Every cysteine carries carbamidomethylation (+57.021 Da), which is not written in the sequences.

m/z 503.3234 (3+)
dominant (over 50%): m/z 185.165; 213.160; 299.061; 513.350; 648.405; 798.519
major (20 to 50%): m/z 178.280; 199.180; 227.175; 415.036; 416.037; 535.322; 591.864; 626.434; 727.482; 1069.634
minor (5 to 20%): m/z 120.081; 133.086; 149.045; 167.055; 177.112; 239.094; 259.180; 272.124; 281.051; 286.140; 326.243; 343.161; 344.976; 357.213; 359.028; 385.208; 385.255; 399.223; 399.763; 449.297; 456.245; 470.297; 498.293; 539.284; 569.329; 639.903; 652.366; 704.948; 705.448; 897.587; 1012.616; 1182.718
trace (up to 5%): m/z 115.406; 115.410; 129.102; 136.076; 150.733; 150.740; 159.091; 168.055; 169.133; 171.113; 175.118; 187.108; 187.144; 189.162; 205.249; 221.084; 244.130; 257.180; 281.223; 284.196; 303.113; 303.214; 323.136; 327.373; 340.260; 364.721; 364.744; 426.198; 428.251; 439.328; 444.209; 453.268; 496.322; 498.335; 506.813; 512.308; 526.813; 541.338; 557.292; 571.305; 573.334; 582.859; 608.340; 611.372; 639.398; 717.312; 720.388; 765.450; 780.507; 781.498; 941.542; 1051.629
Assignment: VLLLGDVATLPLRK
Reliability: near certain, 99%
Calculated mass: 1506.9497 Da
Precursor mass error: -0.9 ppm
Matched intensity: 66%
From protein: Copper-transporting ATPase 2 (ATP7B, P35670)
Location: 1042-1055
Neutral mass: 1506.948 Da
Order not fixed by the main ion series: P11-L12, R13-K14
Fragment matches: 129.102 y1-H2O, 171.113 int. LG, 185.165 a2, 199.180 int. LL-CO, 213.160 b2, 227.175 int. LL, 257.180 y4++, 272.124 int. GDV, 284.196 int. LLG, 286.140 int. LGD, 303.214 y2, 326.243 b3, 340.260 int. LLL, 343.161 int. GDVA, 385.208 int. LGDV, 399.223 int. LLGD, 399.763 y7++, 439.328 b4, 449.297 y8++, 470.297 y13+++, 496.322 y4-NH3, 498.293 y9-NH3++, 506.813 y9++, 513.350 y4, 526.813 y10-NH3++, 535.322 y10++, 582.859 y11-H2O++, 591.864 y11++, 611.372 b6, 626.434 y5, 639.398 y12-H2O++, 648.405 y12++, 704.948 y13++, 727.482 y6, 780.507 y7-H2O, 781.498 y7-NH3, 798.519 y7, 897.587 y8, 1012.616 y9, 1051.629 y10-H2O, 1069.634 y10, 1182.718 y11

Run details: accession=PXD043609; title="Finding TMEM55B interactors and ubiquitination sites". The origin of the sample is Homo sapiens. The study asks how the lysosomal protein TMEM55B coordinates cellular responses to oxidative stress. GFP-tagged TMEM55B (wild type or the PPXY-motif mutant P66A) was immunoprecipitated from U2OS cells treated with or without sodium arsenite, and the interactors and ubiquitination sites of TMEM55B were identified by mass spectrometry. Experimental condition: strain: U2OS; material: cells; genotype: overexpression of TMEM55B-GFP; extract: GFP immunoprecipitation, gel bands. Digestion: trypsin. Tandem mass spectra were obtained on Orbitrap Fusion Lumos by means of HCD fragmentation.